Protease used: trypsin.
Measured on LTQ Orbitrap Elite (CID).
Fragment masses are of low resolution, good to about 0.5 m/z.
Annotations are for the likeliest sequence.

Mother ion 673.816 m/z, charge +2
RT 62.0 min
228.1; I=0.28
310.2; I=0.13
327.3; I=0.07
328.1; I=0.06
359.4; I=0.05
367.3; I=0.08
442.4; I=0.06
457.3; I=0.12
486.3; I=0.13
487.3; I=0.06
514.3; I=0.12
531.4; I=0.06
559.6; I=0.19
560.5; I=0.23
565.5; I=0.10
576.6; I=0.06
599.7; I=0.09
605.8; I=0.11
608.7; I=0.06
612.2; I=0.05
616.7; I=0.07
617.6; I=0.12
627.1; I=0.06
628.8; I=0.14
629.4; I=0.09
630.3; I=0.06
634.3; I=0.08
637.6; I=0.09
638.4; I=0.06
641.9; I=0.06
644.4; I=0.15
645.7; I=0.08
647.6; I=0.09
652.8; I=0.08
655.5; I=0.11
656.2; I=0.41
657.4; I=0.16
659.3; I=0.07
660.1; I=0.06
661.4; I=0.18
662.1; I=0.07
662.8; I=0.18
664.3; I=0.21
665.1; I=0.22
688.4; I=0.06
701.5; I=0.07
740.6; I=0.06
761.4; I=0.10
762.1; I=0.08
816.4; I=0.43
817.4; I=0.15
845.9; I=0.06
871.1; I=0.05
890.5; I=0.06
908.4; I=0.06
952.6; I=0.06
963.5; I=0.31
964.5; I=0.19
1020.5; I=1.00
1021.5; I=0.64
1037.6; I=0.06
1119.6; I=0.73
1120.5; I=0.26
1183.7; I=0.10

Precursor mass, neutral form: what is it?
With 1.00728 as the proton mass, (m/z − 1.00728) × 2 = 1345.617 Da.

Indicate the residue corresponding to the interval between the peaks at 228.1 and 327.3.
With a residue mass of 99.1, valine (V) matches the gap of 99.2.

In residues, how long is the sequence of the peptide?
11 residues in total.

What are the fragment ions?
y8 = 1020.5; y9 = 1119.6; y8 iso1 = 1021.5; y6 = 816.4; y7 = 963.5; b2 = 228.1; y9 iso1 = 1120.5; y9^2+ = 560.5; precursor-18^2+ = 665.1; y7 iso1 = 964.5; y6 iso1 = 817.4; y2 or b3-17 = 310.2; y3 = 457.3; b5-17 = 514.3; y10^2+ = 617.6; b7 = 761.4; b6-17 = 629.4; b4-17 = 367.3; b3 = 327.3; y5 = 701.5; b5 = 531.4; b8 = 890.5; b9 = 1037.6

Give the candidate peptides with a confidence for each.
LNVGFDDEFYK - 99%

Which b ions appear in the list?
b2, b3, b5, b7, b8 and b9.

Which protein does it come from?
Adenosylcobinamide-GDP ribazoletransferase (cobS, Q180T5), residues 18 to 28.